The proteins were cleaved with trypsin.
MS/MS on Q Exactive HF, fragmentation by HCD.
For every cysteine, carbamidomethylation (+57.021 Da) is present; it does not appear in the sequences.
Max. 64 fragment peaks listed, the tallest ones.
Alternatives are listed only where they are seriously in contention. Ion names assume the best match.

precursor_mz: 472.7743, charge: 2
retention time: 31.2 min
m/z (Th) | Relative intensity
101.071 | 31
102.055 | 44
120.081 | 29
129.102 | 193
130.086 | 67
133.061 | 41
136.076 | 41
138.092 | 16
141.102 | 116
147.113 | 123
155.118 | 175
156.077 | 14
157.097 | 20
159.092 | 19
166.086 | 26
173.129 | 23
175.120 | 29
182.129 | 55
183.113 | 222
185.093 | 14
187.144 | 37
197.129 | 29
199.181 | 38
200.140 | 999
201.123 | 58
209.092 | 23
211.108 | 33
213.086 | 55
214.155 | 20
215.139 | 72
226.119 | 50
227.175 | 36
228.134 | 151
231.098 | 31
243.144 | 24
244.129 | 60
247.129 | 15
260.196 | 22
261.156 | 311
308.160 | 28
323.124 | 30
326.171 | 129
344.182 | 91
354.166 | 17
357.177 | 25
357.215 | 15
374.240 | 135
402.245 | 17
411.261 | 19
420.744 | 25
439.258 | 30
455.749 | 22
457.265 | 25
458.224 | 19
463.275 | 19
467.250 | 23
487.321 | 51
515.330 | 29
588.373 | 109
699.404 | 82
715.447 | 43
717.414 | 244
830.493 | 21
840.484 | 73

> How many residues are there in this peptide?
Residue count: 8.

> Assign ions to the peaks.
| m/z | ion |
|---|---|
| 102.055 | Imm-E |
| 129.102 | y1-H2O |
| 130.086 | y1-NH3 |
| 147.113 | y1 |
| 187.144 | int(TI-CO) |
| 197.129 | int(TI-H2O) |
| 199.181 | int(II-CO) |
| 200.140 | a2 |
| 211.108 | b2-NH3 |
| 213.086 | int(ET-H2O) |
| 215.139 | int(TI) |
| 227.175 | int(II) |
| 228.134 | b2 |
| 231.098 | int(ET) |
| 243.144 | y2-H2O |
| 244.129 | y2-NH3 |
| 261.156 | y2 |
| 326.171 | int(LET-H2O) |
| 344.182 | int(LET) |
| 357.177 | b3 |
| 357.215 | y3-NH3 |
| 374.240 | y3 |
| 457.265 | int(LETI) |
| 458.224 | b4 |
| 487.321 | y4 |
| 588.373 | y5 |
| 699.404 | y6-H2O |
| 717.414 | y6 |
| 830.493 | y7 |

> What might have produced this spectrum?
NLETIINK
Reliability: firm

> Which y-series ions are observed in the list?
y1, y2, y3, y4, y5, y6 and y7.

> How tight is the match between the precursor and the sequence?
Against the calculated m/z of 472.7742, the error is +0.2 ppm.